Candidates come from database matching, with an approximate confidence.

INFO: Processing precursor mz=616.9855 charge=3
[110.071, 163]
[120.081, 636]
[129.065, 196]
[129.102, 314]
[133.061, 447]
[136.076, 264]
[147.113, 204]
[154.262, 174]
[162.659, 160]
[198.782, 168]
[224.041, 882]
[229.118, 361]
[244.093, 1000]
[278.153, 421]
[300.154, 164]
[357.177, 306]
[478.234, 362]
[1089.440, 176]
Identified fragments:
- 147.113: y1
- 278.153: y2
- 478.234: y4
- 244.093: b2
- 357.177: b3
- 129.102: y1-H2O
- 229.118: internal VE
- 300.154: internal VEA
- 120.081: imm(F)
Candidate: DQLVEAVVEQFIAEMK [45%]; alternatively DQIVEAVVEQFIAEMK [45%]
Mass alone cannot separate the I and L versions.
Measured neutral mass: 1847.935 Da

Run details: The sample derives from Bacillus subtilis subsp. subtilis str. 168. For digestion, trypsin was used. These spectra were measured on Q Exactive.